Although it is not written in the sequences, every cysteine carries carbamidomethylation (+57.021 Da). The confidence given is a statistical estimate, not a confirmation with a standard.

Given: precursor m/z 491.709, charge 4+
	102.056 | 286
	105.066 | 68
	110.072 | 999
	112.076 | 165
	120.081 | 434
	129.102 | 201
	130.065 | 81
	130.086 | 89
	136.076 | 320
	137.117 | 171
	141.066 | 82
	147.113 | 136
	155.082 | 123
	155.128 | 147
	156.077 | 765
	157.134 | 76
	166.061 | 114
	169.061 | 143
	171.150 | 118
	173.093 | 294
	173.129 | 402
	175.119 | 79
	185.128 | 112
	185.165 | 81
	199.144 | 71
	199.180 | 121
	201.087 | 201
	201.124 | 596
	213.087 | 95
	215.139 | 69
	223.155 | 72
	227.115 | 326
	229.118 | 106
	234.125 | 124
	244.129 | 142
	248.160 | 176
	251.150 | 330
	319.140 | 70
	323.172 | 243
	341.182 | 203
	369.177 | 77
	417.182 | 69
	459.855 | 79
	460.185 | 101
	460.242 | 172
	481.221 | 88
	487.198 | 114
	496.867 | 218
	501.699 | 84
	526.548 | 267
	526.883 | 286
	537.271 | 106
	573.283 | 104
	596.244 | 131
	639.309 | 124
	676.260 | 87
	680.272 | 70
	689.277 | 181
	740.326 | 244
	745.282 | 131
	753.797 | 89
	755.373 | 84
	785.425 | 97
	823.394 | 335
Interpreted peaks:
156.077  y1 +H
227.115  y2 +A
487.198  y4 +ME
745.282  y6 +EE
596.244  y10(2+)
689.277  y12(2+) +AD
459.855  y12(3+)
753.797  y13(2+) +E
526.548  y14(3+) +A
680.272  y12-18(2+)
169.061  b2-18
369.177  b4-18
102.056  a1
110.072  imm H
460.185  y12(3+)+i
526.883  y14(3+)+i
Assignment: EGSLAEADHTAHEEMEAH [90%]
PTMs: none; Formula: C79H118N24O33S; Monoisotopic mass: 1962.8014 Da; Matched intensity: 34%; From protein: SAFB-like transcription modulator (SLTM, Q9NWH9); Position in protein: 215-232; Neutral mass: 1962.807 Da

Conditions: Species of origin: Homo sapiens. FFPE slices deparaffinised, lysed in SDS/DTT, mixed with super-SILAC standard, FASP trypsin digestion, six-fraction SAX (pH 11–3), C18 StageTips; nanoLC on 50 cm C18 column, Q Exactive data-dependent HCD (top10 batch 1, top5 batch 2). The sample: material: formalin-fixed paraffin-embedded tumor tissue; clinical group: diffuse large B-cell lymphoma; mixed: patient tumor and super-SILAC cell line standard; extract: tryptic peptides, strong anion exchange fractionation. Fragmentation by HCD.